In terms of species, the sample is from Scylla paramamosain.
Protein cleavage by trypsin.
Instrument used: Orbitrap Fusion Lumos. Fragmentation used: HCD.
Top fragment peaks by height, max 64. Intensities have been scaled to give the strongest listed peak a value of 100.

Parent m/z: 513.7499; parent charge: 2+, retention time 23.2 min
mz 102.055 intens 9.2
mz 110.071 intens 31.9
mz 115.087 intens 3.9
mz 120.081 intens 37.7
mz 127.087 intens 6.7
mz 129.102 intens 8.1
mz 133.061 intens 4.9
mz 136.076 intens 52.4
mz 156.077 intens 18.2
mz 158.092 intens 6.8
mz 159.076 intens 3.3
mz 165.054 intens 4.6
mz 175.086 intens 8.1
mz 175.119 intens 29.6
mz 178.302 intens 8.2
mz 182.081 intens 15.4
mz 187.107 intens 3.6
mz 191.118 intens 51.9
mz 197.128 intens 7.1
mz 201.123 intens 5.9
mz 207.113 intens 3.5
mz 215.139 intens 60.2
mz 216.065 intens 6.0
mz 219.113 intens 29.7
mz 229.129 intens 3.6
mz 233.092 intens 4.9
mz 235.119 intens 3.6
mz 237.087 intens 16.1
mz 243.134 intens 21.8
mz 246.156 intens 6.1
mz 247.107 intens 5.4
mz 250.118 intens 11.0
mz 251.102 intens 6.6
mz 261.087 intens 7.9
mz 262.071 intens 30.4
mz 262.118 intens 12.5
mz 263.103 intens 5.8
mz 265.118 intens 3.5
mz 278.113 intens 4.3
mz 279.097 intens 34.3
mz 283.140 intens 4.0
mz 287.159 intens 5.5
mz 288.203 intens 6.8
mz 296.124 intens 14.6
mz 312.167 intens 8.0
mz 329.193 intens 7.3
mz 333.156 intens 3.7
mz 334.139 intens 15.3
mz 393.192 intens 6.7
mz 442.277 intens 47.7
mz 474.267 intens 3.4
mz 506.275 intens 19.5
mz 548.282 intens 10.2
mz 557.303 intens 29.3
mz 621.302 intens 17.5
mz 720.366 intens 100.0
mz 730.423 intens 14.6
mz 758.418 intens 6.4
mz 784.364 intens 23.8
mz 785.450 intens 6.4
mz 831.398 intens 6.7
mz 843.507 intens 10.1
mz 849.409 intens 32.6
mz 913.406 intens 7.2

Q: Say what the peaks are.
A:
175.119 → y1 +R
246.156 → y2 +A
393.192 → y3 +M(+15.99)
506.275 → y4 +I
621.302 → y5 +D
784.364 → y6 +Y
913.406 → y7 +E
243.134 → b2 +LE
158.092 → y1-NH3
229.129 → y2-NH3
329.193 → y3-CH4SO
442.277 → y4-CH4SO
557.303 → y5-CH4SO
720.366 → y6-CH4SO
849.409 → y7-CH4SO
215.139 → a2
102.055 → imm E
136.076 → imm Y

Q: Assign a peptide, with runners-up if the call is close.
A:
  LEYDIM(+15.99)AR, probability 0.99